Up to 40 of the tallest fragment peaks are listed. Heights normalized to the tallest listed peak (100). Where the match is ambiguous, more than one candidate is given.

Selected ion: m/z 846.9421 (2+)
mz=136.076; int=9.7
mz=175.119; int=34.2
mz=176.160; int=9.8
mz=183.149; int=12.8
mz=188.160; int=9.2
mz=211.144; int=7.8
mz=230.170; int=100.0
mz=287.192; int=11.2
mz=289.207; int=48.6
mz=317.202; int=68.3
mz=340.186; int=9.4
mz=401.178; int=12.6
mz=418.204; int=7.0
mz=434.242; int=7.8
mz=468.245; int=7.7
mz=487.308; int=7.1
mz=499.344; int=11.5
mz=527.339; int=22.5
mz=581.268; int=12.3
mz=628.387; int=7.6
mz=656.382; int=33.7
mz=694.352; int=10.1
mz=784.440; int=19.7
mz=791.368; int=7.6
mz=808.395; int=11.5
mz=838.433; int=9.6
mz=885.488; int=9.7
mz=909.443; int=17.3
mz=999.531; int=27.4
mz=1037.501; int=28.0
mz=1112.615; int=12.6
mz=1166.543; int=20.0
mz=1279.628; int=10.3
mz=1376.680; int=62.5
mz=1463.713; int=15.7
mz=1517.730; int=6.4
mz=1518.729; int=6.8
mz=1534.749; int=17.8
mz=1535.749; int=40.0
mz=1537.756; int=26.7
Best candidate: [TMT6plex]-SPLEQTNLYNER
Probability correct: 99%
Modified residues: a TMT 6/10/11-plex tag on the N-terminus; Formula: C70[13C]4H118N19[15N]O25; Precursor error: +0.9 ppm; Matched intensity: 80%; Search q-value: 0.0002; From protein: LD23292p (Mcr, Q9VLT3); Precursor neutral mass: 1691.870 Da
Assigned peaks: whole tag = 230.170 | b1 = 317.202 | y11 = 1376.680 | a1 = 289.207 | y1 = 175.119 | b4 = 656.382 | y8 = 1037.501 | b7 = 999.531 | b3 = 527.339 | y9 = 1166.543 | b5 = 784.440 | y7 = 909.443 | int. PL-CO = 183.149 | y3-NH3 = 401.178 | b8 = 1112.615 | y4 = 581.268 | y6 = 808.395 | a3 = 499.344 | y10 = 1279.628 | y5 = 694.352 | b6 = 885.488 | imm Y = 136.076 | precursor-NH3^2 = 838.433 | int. PLE = 340.186 | int. PL = 211.144 | int. PLEQ = 468.245 | y6-NH3 = 791.368 | a4 = 628.387 | y3 = 418.204

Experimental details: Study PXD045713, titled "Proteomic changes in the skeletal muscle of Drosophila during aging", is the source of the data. The sample was obtained from Drosophila melanogaster. Experimental condition: run type: fraction series; strain: w1118; material: thorax (skeletal muscle), male; mixed conditions: age 1 week and 8 weeks; fraction: 13. The protein sample was treated with trypsin for digestion. Which instrument and fragmentation? Orbitrap Fusion and HCD.